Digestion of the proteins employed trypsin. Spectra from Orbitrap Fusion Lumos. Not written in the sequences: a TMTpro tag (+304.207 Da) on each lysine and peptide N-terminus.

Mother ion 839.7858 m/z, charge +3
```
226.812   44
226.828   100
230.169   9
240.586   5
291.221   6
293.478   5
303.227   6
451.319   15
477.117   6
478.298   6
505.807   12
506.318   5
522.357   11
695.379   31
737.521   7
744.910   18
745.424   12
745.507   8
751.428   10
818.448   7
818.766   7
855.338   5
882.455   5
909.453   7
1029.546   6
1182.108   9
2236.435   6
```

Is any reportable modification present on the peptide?
The answer is no.

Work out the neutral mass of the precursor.
2516.336 Da, the result of (m/z minus 1.00728) times 3.

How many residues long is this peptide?
Residues: 14.

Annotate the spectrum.
451.319  y1 +K
522.357  y2 +A
751.428  y4 +ND
882.455  y5 +M
1029.546  y6 +F
737.521  b1 +K
505.807  b4²⁺ +ASD
695.379  b7²⁺ +SYE
744.910  b8²⁺ +V
818.448  b9²⁺ +F

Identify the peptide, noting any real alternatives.
1. KASDSYEVFMNDAK - 99%

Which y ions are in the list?
y1, y2, y4, y5 and y6.